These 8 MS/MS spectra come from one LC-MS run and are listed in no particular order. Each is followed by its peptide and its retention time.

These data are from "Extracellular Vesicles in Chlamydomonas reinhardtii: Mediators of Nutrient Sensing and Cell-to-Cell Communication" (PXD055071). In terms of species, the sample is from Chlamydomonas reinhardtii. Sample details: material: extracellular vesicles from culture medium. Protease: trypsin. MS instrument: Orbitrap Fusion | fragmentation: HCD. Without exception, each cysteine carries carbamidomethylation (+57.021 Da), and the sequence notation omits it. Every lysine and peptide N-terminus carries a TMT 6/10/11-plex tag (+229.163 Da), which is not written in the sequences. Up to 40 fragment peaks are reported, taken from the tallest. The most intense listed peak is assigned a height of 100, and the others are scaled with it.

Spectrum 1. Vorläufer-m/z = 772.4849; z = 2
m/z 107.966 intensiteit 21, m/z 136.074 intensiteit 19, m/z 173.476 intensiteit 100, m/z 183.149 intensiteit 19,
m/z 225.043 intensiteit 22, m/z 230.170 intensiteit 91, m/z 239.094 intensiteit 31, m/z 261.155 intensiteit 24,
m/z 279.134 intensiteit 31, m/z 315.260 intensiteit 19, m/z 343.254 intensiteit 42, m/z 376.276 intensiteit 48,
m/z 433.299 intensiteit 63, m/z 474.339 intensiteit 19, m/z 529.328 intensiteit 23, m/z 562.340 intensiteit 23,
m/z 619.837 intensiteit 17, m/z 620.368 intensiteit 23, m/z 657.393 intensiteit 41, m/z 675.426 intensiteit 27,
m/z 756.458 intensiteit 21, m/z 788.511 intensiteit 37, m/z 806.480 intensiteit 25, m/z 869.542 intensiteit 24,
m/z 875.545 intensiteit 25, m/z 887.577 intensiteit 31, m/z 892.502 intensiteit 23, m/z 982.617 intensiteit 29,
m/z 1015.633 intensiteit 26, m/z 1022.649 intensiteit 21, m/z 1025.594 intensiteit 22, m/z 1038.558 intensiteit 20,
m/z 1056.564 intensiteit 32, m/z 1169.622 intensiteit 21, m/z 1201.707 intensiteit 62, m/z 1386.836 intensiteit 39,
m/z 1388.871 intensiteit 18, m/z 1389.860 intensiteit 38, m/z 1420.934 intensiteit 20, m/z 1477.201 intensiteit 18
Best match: IWQVLIEGK
Confidence: 0.99
Alternatives: none
Labelled peaks:
cleaved tag 230.17
y2 433.30
y8 1201.71
y1 376.28
b1 343.25
b3 657.39
y5 788.51
y6 887.58
b6 982.62
y4 675.43
y7 1015.63
b5 869.54
y3 562.34
b2 529.33
b4 756.46
a1 315.26
Retention time: 36.5 min

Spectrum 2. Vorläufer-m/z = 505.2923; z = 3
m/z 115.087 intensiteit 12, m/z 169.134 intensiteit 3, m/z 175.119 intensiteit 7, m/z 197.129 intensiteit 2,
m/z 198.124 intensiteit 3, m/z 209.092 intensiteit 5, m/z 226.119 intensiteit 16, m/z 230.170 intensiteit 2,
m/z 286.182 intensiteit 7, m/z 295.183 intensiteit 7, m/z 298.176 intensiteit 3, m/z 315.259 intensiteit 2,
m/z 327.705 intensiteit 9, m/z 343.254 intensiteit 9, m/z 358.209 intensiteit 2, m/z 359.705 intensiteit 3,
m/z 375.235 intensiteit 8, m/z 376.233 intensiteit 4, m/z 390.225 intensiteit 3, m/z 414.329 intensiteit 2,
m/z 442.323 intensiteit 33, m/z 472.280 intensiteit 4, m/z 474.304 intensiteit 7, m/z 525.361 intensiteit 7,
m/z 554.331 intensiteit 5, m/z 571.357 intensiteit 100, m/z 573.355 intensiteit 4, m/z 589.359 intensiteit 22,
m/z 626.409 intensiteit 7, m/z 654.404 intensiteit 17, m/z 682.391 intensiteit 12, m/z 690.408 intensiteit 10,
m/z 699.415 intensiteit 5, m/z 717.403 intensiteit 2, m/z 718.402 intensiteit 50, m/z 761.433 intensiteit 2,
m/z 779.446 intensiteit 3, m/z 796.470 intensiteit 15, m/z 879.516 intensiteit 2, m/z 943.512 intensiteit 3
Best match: LVM(ox)EPQPVTVR
Confidence: 0.99
Alternatives: none
Labelled peaks:
y5 571.36
b4 718.40
b2 442.32
b3 589.36
b4-CH4SO 654.40
internal PQ 226.12
y7 796.47
y6-NH3 682.39
a4 690.41
b1 343.25
y3 375.24
b3-CH4SO 525.36
y5++ 286.18
y4 474.30
y1 175.12
y6 699.42
y5-NH3 554.33
internal PV-CO 169.13
b6 943.51
y7-NH3++ 390.23
internal PVT 298.18
internal PQ-CO 198.12
y7-NH3 779.45
cleaved tag 230.17
y3-NH3 358.21
a2 414.33
a1 315.26
b6-CH4SO 879.52
internal PV 197.13
Retention time: 18.7 min

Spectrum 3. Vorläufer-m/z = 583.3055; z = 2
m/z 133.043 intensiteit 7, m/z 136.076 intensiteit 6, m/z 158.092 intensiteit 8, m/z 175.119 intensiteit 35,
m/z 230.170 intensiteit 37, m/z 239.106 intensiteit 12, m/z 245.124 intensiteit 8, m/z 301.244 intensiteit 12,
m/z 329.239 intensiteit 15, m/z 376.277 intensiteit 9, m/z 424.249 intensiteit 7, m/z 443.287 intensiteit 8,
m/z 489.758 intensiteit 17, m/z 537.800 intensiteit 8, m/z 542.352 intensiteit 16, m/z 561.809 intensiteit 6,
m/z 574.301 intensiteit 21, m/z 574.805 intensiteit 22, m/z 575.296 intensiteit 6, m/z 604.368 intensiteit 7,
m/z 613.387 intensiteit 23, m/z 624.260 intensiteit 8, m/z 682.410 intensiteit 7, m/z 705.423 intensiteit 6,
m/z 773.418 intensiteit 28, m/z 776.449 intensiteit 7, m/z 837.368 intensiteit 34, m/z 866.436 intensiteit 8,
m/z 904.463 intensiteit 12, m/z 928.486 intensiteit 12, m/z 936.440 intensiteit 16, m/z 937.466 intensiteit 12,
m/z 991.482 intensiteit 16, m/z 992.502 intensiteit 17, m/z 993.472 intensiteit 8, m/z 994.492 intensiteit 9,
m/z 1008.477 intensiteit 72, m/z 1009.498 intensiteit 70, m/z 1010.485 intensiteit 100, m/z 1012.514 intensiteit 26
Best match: VNVACMSR
Confidence: 0.99
Alternatives: none
Labelled peaks:
cleaved tag 230.17
y1 175.12
y7 837.37
b5 773.42
b4 613.39
prec-H2O++ 13C 574.81
prec-H2O++ 574.30
b3 542.35
b7 991.48
b1 329.24
a1 301.24
b6 904.46
y1-NH3 158.09
y5 624.26
b2 443.29
y2-NH3 245.12
immonium C(cam) 133.04
Retention time: 13.6 min

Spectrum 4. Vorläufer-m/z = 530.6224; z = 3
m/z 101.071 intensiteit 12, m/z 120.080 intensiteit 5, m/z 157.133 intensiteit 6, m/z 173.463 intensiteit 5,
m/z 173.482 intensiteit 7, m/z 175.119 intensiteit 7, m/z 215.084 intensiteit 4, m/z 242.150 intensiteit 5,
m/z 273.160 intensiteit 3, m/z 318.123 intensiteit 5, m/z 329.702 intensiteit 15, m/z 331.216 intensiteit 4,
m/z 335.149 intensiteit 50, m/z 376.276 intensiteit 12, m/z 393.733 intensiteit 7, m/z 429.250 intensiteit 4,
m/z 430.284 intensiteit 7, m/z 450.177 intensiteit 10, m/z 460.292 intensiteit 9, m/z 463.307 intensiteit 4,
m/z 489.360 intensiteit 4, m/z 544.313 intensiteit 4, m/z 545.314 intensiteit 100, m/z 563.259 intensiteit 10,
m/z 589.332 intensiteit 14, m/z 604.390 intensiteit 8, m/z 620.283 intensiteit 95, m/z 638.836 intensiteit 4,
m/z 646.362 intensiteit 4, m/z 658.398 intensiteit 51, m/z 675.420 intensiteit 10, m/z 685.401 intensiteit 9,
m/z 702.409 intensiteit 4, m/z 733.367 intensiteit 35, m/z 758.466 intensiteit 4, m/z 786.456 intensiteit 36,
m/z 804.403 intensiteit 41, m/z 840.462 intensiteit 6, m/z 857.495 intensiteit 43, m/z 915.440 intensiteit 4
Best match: TVDLQALGLDCR
Confidence: 0.99
Alternatives: none
Labelled peaks:
b3 545.31
y5 620.28
b4 658.40
y2 335.15
b6 857.50
y7 804.40
b5 786.46
y6 733.37
immonium Q 101.07
y3 450.18
y4 563.26
b2 430.28
y1 175.12
b6-NH3 840.46
internal LQ 242.15
y2-NH3 318.12
a5 758.47
y8-NH3 915.44
b1 331.22
Retention time: 27.9 min

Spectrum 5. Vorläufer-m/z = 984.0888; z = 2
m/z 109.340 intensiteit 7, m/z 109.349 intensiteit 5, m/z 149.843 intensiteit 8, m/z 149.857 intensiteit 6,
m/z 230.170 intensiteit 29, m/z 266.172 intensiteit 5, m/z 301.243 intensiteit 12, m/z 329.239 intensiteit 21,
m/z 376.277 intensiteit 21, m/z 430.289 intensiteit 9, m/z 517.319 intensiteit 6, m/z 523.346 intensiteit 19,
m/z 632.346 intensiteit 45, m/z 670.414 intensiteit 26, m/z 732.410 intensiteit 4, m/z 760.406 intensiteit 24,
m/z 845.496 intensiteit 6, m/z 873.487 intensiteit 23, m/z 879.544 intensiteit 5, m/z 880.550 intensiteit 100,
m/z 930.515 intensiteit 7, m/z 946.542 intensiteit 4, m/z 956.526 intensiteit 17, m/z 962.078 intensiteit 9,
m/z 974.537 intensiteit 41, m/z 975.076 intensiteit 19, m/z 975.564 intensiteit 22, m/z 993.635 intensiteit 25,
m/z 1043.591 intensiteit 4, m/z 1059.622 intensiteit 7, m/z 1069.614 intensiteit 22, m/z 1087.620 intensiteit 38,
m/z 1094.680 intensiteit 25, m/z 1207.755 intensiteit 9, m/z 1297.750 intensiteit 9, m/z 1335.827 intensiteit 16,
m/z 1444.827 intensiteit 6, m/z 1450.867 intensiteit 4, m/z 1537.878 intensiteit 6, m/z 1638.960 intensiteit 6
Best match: VTSDQLTLPIFFK
Confidence: 0.99
Alternatives: none
Labelled peaks:
y5 880.55
b4 632.35
b7 974.54
b8 1087.62
cleaved tag 230.17
y3 670.41
y6 993.64
y7 1094.68
b5 760.41
b6 873.49
prec-NH3++ 975.56
b8-H2O 1069.61
b1 329.24
y1 376.28
y2 523.35
prec-H2O++ 975.08
b7-H2O 956.53
y9 1335.83
a1 301.24
b10 1297.75
b2 430.29
a8 1059.62
b11 1444.83
a6 845.50
b3 517.32
y11 1537.88
a5 732.41
a7 946.54
Retention time: 37.1 min

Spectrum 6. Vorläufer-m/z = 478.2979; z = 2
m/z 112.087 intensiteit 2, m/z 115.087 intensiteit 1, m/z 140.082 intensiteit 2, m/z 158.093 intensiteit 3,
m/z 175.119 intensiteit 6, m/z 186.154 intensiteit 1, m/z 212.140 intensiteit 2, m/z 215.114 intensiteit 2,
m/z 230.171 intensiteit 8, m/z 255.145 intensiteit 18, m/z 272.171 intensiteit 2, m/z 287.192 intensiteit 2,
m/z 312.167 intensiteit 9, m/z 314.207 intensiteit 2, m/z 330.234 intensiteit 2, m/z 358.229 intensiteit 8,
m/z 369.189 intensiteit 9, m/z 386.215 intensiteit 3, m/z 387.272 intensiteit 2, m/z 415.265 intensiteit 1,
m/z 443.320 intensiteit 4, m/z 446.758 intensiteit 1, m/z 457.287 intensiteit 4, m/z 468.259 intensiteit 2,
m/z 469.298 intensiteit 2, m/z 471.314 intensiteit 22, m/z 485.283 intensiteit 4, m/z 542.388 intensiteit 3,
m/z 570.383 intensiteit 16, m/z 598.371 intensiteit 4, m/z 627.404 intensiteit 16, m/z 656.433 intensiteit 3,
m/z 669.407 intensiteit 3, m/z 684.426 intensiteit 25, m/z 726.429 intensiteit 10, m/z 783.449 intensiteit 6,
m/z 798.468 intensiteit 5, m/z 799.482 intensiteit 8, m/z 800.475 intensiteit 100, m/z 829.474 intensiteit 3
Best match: GALVGGPR
Confidence: 0.99
Alternatives: none
Labelled peaks:
b6 684.43
b3 471.31
y2-NH3 255.15
b4 570.38
b5 627.40
y3-NH3 312.17
y4-NH3 369.19
b2 358.23
cleaved tag 230.17
y1 175.12
a3 443.32
y6 598.37
y5 485.28
a6 656.43
a4 542.39
y4 386.22
y7 669.41
y1-NH3 158.09
a2 330.23
b1 287.19
prec-H2O++ 469.30
immonium R-NH3 112.09
y5-NH3 468.26
y2 272.17
Retention time: 10.7 min

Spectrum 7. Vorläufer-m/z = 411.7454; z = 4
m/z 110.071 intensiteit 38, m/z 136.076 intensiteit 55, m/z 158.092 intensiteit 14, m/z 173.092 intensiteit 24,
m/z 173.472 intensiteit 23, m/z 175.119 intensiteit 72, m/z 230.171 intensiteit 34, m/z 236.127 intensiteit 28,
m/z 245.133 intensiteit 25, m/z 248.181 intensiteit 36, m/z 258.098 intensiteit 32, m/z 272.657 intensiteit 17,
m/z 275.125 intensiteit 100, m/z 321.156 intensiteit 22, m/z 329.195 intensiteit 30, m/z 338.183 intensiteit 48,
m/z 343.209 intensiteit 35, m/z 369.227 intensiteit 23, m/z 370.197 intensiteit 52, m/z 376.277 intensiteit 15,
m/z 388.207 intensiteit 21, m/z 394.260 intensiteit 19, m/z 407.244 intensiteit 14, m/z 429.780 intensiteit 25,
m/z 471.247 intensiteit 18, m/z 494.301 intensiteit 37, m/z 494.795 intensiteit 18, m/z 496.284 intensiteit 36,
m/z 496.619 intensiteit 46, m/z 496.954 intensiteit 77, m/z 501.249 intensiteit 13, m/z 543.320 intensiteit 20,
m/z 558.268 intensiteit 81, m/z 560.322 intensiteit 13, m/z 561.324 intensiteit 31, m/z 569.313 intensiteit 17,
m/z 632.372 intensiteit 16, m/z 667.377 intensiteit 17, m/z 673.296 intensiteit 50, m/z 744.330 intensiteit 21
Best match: KAEAEASRPAR
Confidence: 0.99
Alternatives: none
Labelled peaks:
y1 175.12
b5++ 494.30
y3 343.21
cleaved tag 230.17
y6++ 329.20
b4++ 429.78
b3++ 394.26
y5-NH3 569.31
prec-H2O++++ 407.24
y1-NH3 158.09
Retention time: 5.8 min

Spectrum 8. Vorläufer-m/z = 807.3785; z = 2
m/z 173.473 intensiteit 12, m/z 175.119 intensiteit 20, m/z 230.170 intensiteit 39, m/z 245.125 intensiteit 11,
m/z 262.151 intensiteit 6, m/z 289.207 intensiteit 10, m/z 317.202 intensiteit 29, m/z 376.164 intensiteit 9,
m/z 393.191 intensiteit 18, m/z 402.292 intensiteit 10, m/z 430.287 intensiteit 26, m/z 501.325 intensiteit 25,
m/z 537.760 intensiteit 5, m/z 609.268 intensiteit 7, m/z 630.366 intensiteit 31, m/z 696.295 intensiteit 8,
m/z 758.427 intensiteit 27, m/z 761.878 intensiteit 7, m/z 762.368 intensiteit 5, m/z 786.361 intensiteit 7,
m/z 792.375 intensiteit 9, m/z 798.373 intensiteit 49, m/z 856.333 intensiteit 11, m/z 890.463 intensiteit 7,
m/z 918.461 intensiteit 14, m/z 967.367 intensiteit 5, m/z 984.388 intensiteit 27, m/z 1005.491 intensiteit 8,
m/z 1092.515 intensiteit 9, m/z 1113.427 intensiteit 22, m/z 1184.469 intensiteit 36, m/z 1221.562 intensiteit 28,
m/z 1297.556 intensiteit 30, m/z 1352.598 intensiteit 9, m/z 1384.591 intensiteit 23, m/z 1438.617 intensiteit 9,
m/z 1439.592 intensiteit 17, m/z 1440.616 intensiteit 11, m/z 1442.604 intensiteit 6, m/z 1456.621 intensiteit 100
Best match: SLAEQCSSEMSR
Confidence: 0.99
Alternatives: none
Labelled peaks:
prec-H2O++ 798.37
cleaved tag 230.17
y10 1184.47
b4 630.37
y11 1297.56
b1 317.20
b9 1221.56
b5 758.43
y8 984.39
b2 430.29
b3 501.33
y9 1113.43
y1 175.12
y3 393.19
b6 918.46
y7 856.33
y2-NH3 245.13
a2 402.29
a1 289.21
b8 1092.52
b10 1352.60
y3-NH3 376.16
b7 1005.49
y6 696.30
a6 890.46
y5 609.27
y2 262.15
y8-NH3 967.37
Retention time: 10.5 min